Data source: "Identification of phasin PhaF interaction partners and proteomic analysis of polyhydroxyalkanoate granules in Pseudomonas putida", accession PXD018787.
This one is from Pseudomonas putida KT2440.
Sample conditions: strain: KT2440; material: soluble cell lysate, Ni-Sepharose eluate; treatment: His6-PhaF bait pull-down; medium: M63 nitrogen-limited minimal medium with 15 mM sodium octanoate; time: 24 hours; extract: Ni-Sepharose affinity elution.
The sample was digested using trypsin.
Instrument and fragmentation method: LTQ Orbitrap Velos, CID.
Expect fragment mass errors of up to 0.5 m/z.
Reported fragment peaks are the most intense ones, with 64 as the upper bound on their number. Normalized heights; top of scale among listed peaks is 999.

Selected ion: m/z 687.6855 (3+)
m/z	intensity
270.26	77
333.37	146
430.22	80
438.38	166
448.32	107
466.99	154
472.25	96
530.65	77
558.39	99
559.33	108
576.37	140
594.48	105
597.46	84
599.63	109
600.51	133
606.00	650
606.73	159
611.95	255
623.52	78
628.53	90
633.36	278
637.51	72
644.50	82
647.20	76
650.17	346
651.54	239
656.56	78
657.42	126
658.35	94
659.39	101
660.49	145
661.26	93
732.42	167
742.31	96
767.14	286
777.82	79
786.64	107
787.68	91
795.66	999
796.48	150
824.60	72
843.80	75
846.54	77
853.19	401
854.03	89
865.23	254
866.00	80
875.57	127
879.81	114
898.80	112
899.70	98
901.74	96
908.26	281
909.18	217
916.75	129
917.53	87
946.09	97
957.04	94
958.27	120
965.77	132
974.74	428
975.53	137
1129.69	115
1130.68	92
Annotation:
795.66: y14 2+
974.74: y17 2+
853.19: y15 2+
650.17: y17 3+
767.14: y13 2+
611.95: y16 3+
865.23: b15 2+
438.38: y8 2+
333.37: y3
576.37: y5
875.57: y8
657.42: y6-H2O
958.27: b17 2+
559.33: y5-NH3
448.32: y4
558.39: y5-H2O
472.25: b4
628.53: b11-H2O 2+
430.22: y4-H2O
530.65: y14 3+
637.51: b11 2+
Top hit: IDQDGPKLFD(cam)SLVKDGEK - uncertain, 40% / IDQDGPK(cam)LFDSLVKDGEK - outside chance, 30% / something unlisted - outside chance, 30%